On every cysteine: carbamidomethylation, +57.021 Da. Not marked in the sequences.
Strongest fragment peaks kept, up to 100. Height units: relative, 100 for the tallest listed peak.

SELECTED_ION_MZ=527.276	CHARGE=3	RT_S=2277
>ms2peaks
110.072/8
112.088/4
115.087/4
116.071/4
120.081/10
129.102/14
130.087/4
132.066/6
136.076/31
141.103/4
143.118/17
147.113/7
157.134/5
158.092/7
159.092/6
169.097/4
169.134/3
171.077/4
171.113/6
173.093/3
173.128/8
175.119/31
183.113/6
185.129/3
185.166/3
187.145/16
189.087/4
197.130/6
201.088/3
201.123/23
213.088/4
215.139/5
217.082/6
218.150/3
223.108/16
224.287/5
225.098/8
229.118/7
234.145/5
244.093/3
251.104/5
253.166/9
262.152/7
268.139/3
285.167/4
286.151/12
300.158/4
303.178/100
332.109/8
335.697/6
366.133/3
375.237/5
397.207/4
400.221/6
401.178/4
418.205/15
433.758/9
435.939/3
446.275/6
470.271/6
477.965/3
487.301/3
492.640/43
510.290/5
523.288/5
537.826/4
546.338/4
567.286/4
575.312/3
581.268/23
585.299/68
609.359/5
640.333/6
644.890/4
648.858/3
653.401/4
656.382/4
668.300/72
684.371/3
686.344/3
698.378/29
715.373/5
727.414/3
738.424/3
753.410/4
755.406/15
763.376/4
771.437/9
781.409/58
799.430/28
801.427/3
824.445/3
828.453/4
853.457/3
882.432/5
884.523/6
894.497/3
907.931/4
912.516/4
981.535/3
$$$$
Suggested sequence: LRAEDLTLSYDQR (99%)
Modified residues: none | Calculated mass: 1578.8002 Da | Bond coverage: 9 of 12 | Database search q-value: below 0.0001 | Precursor neutral mass: 1578.806 Da
Annotated peaks: 175.119 y1 +R | 303.178 y2 +Q | 418.205 y3 +D | 581.268 y4 +Y | 668.300 y5 +S | 882.432 y7 +TL | 470.271 b4 | 585.299 b5 +D | 698.378 b6 +L | 799.430 b7 +T | 400.221 b7^2+ | 912.516 b8 +L | 158.092 y1-17 | 285.167 y2-18 | 286.151 y2-17 | 401.178 y3-17 | 763.376 y6-18 | 253.166 b2-17 | 567.286 b5-18 | 894.497 b8-18 | 981.535 b9-18 | 771.437 a7 | 884.523 a8 | 173.093 internal AE-28 | 173.128 internal LS-28 | 183.113 internal LS-18 | 187.145 internal LT-28 | 197.130 internal LT-18 | 201.088 internal AE | 201.123 internal LS | 215.139 internal LT | 223.108 internal SY-28 | 229.118 internal DL | 244.093 internal DQ | 251.104 internal SY | 112.088 immonium R-17 | 136.076 immonium Y

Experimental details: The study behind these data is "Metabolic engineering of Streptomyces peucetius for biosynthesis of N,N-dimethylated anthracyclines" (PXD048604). The sample analysed here came from Streptomyces peucetius subsp. caesius. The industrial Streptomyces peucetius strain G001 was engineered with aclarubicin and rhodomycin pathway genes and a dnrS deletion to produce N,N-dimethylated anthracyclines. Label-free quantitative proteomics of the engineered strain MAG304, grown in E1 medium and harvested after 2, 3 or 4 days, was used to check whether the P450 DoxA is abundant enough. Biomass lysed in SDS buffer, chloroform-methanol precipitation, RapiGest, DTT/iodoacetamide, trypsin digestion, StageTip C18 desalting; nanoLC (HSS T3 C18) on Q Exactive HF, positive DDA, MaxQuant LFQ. The peptides result from digestion with trypsin. Spectra from Q Exactive HF, fragmentation method HCD.